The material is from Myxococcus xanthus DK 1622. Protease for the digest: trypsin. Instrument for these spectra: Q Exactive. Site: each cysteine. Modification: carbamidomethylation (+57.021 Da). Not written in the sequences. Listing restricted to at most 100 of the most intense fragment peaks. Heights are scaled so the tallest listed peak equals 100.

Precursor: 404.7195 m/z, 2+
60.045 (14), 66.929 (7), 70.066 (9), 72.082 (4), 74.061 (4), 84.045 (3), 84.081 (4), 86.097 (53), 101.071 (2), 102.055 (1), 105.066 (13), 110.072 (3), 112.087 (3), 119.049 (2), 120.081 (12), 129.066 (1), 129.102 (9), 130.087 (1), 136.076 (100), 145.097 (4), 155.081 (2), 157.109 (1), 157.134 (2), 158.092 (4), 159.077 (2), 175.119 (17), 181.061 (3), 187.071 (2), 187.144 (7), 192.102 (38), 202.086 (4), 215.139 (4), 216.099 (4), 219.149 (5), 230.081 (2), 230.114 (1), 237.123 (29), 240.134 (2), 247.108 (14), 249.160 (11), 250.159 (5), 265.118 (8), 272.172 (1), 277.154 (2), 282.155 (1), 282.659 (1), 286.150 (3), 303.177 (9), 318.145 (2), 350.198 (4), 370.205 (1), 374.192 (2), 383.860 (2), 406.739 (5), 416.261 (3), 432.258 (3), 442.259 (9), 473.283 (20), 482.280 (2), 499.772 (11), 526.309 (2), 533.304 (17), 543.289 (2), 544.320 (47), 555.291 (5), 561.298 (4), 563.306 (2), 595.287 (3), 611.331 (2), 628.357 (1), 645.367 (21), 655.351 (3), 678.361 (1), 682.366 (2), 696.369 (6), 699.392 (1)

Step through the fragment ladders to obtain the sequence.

The precursor's neutral mass is 807.424 Da, given m/z 404.7195 and charge 2+.

y-ion series, C-terminus onward, starting at 19.018 (water plus a proton):
y1 175.119: +156.101 = R
y 303.177: +128.058 = a gap, perhaps Q, or A + G
y 416.261: +113.084 = L/I
y 473.283: +57.022 = G
y 544.320: +71.037 = A
y 645.367: +101.047 = T
Taking the last y ion from MH+ leaves 163.06 = Y

Putting the steps together: YTAGL[gap 128.058]R. This is not a full sequence. L is written for L/I.

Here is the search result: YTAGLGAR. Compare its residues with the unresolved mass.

The gap of 128.058 is GA, calculated 128.059.
Calculated mass 807.424 Da; observed 807.424 Da.

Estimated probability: 99%
Labelled peaks: T immonium = 74.061, L/I immonium = 86.097, AG-CO internal = 101.071, R-NH3 immonium = 112.087, AG internal = 129.066, Y immonium = 136.076, y1-H2O = 157.109, y1-NH3 = 158.092, y1 = 175.119, TAG internal = 230.114, a2 = 237.123, b2-H2O = 247.108, b2 = 265.118, y3-NH3 = 286.150, y3 = 303.177, b3-H2O = 318.145, y4 = 416.261, y5 = 473.283, y6 = 544.320, y7 = 645.367